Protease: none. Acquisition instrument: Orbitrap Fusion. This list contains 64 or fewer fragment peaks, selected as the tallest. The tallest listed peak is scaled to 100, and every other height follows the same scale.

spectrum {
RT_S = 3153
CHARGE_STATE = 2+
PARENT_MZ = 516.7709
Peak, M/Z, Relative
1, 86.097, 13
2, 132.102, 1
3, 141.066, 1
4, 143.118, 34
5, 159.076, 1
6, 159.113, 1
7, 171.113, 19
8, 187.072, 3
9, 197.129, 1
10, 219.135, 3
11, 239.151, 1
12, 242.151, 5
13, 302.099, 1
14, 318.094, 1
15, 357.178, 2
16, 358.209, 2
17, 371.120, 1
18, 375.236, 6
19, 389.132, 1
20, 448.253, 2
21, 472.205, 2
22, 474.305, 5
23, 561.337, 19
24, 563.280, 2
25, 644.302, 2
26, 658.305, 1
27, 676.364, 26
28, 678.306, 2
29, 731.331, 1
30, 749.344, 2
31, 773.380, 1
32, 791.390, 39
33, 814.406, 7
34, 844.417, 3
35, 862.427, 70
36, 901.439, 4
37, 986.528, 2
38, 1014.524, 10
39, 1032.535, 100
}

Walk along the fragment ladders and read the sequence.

Since the precursor at m/z 516.7709 has charge 2+, its neutral mass is 1031.527 Da.

From a start of water plus a proton (19.018), the y ions read from the C-terminal end:
y1 132.102: +113.084 = L/I
y2 219.135: +87.033 = S
y3 375.236: +156.101 = R
y4 474.305: +99.069 = V
y5 561.337: +87.032 = S
y6 676.364: +115.027 = D
y7 791.390: +115.026 = D
y8 862.427: +71.037 = A
Beyond the last y ion, up to the whole peptide (MH+): 170.11 = a gap that may be A + V, or G + L/I (this step gives no order)

Starting from a proton (1.007), the b series reads from the N-terminus:
b2 171.113: +170.106 = a gap that may be A + V, or G + L/I (this step gives no order)
b3 242.151: +71.038 = A
b4 357.178: +115.027 = D
b5 472.205: +115.027 = D
b7 658.305: +186.100 = a gap that may be S + V (this step gives no order)
b8 814.406: +156.101 = R
b9 901.439: +87.033 = S
From: last b ion; to: whole peptide (MH+ - H2O); difference: 113.08 = L/I

The steps fix [gap 170.106]ADDSVRSL, where a mass stands for residues that they leave open. L = Leu or Ile.

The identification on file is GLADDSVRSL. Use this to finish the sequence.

170.106: GL, 170.106 by calculation
Calculated mass 1031.525 Da; observed 1031.527 Da.

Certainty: high
Matched peaks: y1 132.102 | y2 219.135 | y3 375.236 | y4 474.305 | y5 561.337 | y6 676.364 | y7 791.390 | y8 862.427 | b2 171.113 | b3 242.151 | b4 357.178 | b5 472.205 | b7 658.305 | b8 814.406 | b9 901.439 | y3-NH3 358.209 | y7-H2O 773.380 | y8-H2O 844.417 | a2 143.118 | parent 1032.535 | AD-CO internal 159.076 | AD internal 187.072 | ADD internal 302.099 | DDS internal 318.094 | ADDS internal 389.132 | L/I immonium 86.097